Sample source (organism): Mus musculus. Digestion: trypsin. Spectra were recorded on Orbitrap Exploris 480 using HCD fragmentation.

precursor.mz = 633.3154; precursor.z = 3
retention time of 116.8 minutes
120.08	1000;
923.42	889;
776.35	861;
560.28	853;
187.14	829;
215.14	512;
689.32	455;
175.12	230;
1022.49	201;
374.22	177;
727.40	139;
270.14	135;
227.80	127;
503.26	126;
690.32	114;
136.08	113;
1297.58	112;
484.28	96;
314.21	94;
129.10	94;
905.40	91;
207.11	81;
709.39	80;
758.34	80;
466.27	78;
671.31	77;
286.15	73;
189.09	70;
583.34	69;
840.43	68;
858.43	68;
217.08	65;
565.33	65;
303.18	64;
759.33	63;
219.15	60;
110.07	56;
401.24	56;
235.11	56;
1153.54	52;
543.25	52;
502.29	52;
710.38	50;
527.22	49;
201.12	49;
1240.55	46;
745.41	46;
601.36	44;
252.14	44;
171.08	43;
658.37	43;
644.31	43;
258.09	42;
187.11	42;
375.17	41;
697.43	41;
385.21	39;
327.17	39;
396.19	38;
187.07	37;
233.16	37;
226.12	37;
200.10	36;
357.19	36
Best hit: TLVSTVGSMVFSEGEAQR
Reliability: secure
PTMs: none
Mass error: -0.4 ppm
Matched intensity: 84%
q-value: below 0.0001
From protein: Ribosome-binding protein 1 (Rrbp1, Q99PL5)
Species: Mus musculus
Neutral mass: 1896.924 Da
Stretches of unproven order: T1-L2, T5-V6
Fragment assignments: imm(F) = 120.08, int(ST-18) = 171.08, y1 = 175.12, int(EG) = 187.07, int(VS) = 187.11, a2 = 187.14, int(ST) = 189.09, int(AQ) = 200.10, int(TV) = 201.12, int(FS-28) = 207.11, b2 = 215.14, int(SE) = 217.08, int(FS) = 235.11, y4^2+ = 252.14, y2-17 = 286.15, y2 = 303.18, b3 = 314.21, y3-17 = 357.19, y3 = 374.22, int(VGSM) = 375.17, b4 = 401.24, b5-18 = 484.28, y4 = 503.26, y5-17 = 543.25, y5 = 560.28, b6-18 = 583.34, b7 = 658.37, y6-18 = 671.31, y6 = 689.32, y13-17^2+ = 690.32, b8-18 = 727.40, b8 = 745.41, y7-18 = 758.34, y7 = 776.35, b9-18 = 858.43, y8-18 = 905.40, y8 = 923.42, y9 = 1022.49, y11 = 1240.55, y12 = 1297.58